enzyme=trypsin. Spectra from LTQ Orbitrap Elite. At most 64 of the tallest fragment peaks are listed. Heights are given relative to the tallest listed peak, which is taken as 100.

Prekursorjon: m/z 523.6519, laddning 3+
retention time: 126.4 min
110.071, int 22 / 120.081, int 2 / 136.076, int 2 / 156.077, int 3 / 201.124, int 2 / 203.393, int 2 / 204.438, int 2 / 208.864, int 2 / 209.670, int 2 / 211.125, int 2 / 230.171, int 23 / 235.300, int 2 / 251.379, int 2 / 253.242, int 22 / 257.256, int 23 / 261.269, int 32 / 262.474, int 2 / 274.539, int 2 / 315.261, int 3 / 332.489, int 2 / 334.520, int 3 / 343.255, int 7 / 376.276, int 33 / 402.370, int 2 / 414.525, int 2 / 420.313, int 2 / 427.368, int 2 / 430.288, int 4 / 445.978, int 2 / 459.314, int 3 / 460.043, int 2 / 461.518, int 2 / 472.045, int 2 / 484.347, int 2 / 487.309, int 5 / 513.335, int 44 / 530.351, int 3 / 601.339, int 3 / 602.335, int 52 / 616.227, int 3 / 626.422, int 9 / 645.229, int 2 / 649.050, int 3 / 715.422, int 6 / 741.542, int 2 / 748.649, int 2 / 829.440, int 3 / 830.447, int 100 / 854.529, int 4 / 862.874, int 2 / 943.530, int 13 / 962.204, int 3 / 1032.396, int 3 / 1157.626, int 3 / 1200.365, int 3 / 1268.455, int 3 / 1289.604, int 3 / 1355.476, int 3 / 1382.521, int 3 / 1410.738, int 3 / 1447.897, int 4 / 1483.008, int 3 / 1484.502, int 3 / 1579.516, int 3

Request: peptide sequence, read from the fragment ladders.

Given a precursor m/z of 523.6519 and a charge of 3+, the neutral mass equals 1567.934 Da.

From the C-terminus, the y series, with water plus one proton (19.018) as its origin:
y1 376.276: +357.258 = K(+229.16)
y2 513.335: +137.059 = H
y3 626.422: +113.087 = L/I
y5 854.529: +228.107 = perhaps D + L/I, or E + V, or M + P (order unknown)
Subtract the last y ion from the whole peptide (MH+): 714.41 = a stretch of undetermined residues

Starting from a proton (1.007), the b series reads from the N-terminus:
b1 343.255: +342.248 = L/I with the terminal +229.16
b2 430.288: +87.033 = S
b3 487.309: +57.021 = G
b4 602.335: +115.026 = D
b5 715.422: +113.087 = L/I
b6 830.447: +115.025 = D
b7 943.530: +113.083 = L/I
How far from the last b ion to MH+ minus water? 607.40 = a stretch of undetermined residues

So the match is [TMT6plex]-LSGDIDLIHK[TMT6plex], and its mass works out to 1567.934 Da. The steps do not tell L from I, so the letters chosen there are not shown by the ladders.

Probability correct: 99%
Fragment assignments: 110.071 imm H, 230.171 tag ion, 315.261 a1+, 343.255 b1+, 376.276 y1+, 430.288 b2+, 459.314 a3+, 487.309 b3+, 513.335 y2+, 602.335 b4+, 626.422 y3+, 715.422 b5+, 830.447 b6+, 854.529 y5+, 943.530 b7+